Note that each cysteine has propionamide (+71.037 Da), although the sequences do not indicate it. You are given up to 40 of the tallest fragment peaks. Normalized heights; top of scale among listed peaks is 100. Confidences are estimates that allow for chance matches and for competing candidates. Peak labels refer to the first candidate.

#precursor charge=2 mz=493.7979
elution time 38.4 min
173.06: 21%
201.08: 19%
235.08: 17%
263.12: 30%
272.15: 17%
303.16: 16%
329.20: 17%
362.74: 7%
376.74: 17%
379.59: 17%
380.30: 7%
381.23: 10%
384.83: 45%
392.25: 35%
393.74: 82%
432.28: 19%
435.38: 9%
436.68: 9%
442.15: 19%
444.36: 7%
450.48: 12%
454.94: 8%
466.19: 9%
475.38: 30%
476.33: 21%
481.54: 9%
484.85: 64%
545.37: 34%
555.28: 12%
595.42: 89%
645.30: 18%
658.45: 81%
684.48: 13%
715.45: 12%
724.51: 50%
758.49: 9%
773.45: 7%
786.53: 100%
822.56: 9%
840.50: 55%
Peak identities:
y3 +GVK	303.16
y4 +E	432.28
y5 +I	545.37
y6 +I	658.45
y7 +Q	786.53
y7++	393.74
y8++ +L	450.48
b2 +SL	201.08
b3 +Q	329.20
b4 +I	442.15
b5 +I	555.28
b6 +E	684.48
b8 +GV	840.50
b8-H2O	822.56
a2	173.06
p-H2O++	484.85
Possible identities:
1) SLQIIEGVK, 0.99
Formula: C44H79N11O14 | Theoretical neutral mass: 985.5808 Da | Error: +0.5 ppm | Share of listed intensity explained: 54% | Residues whose order the peaks leave open: G7-V8

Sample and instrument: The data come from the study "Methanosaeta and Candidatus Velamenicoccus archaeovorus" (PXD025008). The digestion used trypsin. Spectra from LTQ Orbitrap Velos, fragmentation method CID. Expect fragment mass errors of up to 0.5 m/z.